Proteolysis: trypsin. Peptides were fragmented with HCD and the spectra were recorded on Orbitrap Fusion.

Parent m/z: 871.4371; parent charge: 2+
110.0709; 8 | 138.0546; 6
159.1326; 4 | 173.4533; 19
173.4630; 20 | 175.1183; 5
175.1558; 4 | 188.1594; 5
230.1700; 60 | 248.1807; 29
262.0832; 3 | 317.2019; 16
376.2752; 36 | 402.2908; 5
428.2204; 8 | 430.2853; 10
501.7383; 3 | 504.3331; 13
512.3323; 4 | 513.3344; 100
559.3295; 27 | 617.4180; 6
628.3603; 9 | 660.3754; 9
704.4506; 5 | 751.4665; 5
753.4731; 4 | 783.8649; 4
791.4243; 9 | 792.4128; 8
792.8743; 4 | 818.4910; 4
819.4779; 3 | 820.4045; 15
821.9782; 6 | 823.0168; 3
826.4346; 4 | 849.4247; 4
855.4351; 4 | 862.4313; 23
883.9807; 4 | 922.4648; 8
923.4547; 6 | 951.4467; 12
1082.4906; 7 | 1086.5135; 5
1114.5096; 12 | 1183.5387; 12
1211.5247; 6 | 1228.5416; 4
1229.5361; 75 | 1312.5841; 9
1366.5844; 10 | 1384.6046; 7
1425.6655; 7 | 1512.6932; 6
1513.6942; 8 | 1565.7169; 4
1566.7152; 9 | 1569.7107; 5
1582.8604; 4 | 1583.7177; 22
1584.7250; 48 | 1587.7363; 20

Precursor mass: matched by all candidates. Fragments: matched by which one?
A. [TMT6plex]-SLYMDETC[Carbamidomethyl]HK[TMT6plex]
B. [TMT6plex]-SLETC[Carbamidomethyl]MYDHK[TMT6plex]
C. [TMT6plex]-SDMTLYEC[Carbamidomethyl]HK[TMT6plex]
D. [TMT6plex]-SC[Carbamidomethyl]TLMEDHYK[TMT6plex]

B fits best.

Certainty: 99%
Peak annotations: 110.0709 = immonium H, 230.1700 = intact tag, 262.0832 = int. TC[Carbamidomethyl], 317.2019 = b1+, 376.2752 = y1+, 402.2908 = a2+, 430.2853 = b2+, 513.3344 = y2+, 559.3295 = b3+, 628.3603 = y3+, 660.3754 = b4+, 791.4243 = y4+, 792.4128 = a5+, 820.4045 = b5+, 862.4313 = prec-H2O++, 922.4648 = y5+, 923.4547 = a6+, 951.4467 = b6+, 1082.4906 = y6+, 1086.5135 = a7+, 1114.5096 = b7+, 1183.5387 = y7+, 1211.5247 = b8-H2O+, 1229.5361 = b8+, 1312.5841 = y8+, 1366.5844 = b9+, 1425.6655 = y9+